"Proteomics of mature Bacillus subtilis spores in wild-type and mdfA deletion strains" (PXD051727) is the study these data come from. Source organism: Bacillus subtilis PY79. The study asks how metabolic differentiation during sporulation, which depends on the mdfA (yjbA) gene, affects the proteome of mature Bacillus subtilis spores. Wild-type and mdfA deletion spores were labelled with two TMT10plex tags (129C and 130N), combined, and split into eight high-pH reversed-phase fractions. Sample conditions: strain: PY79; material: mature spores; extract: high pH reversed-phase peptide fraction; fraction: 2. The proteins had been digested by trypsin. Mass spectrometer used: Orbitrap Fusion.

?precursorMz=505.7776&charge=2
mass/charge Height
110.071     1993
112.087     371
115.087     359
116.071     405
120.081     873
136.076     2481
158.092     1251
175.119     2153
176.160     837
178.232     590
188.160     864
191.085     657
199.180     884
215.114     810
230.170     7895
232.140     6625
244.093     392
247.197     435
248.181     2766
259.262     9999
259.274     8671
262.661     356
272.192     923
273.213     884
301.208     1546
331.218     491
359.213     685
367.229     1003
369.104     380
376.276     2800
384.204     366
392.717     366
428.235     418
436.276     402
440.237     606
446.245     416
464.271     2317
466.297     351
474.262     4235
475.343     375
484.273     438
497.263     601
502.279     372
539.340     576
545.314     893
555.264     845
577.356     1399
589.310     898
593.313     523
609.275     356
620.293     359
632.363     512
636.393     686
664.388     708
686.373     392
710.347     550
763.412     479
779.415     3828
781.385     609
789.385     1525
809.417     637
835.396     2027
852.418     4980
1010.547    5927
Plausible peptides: {"[TMT6plex]-AYLSDGR": "99%"}
Mods: a TMT 6/10/11-plex tag on the N-terminus; Molecular formula: C41[13C]4H72N11[15N]O14; Calculated monoisotopic mass: 1009.5395 Da; Share of listed intensity explained: 40%; Bond coverage: 6 of 6; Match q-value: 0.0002; Taxon: Bacillus subtilis; Order not fixed by the main ion series: none
Fragment assignments: 112.087 [immonium R-NH3]; 136.076 [immonium Y]; 158.092 [y1-NH3]; 175.119 [y1]; 215.114 [y2-NH3]; 230.170 [cleaved tag]; 232.140 [y2]; 273.213 [a1]; 301.208 [b1]; 436.276 [a2]; 464.271 [b2]; 497.263 [parent-NH3^2]; 577.356 [b3]; 636.393 [a4]; 664.388 [b4]; 710.347 [y6]; 779.415 [b5]; 1010.547 [parent]